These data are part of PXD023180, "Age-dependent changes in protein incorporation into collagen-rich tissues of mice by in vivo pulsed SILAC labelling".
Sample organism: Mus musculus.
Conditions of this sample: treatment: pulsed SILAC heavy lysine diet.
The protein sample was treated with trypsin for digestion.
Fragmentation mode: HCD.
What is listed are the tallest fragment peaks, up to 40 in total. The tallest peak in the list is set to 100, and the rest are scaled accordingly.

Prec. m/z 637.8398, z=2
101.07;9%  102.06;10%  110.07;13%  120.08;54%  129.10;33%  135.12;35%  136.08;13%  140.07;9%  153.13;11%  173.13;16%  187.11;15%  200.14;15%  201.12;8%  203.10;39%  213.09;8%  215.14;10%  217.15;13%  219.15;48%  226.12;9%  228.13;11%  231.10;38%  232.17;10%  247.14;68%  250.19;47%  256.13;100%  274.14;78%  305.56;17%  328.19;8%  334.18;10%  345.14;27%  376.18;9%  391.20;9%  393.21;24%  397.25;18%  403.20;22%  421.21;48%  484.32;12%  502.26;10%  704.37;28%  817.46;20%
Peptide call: TENLLGSYFPK[+6.0201] (confidence 99%)
PTMs: a heavy SILAC label on K11
Theoretical neutral mass: 1273.6650 Da
Share of listed intensity explained: 41%
Cleavages seen: 7 of 10
Organism: Mus musculus
Neutral mass: 1273.665 Da
Stretches of unproven order: T1-E2, G6-Y8
Annotation:
- imm(E), 102.06
- imm(F), 120.08
- y1-H2O, 135.12
- imm(Y), 136.08
- y1, 153.13
- a2, 203.10
- b2-H2O, 213.09
- b2, 231.10
- y2-H2O, 232.17
- y2, 250.19
- b3, 345.14
- y3, 397.25
- int(LGSY), 421.21
- y6, 704.37
- y7, 817.46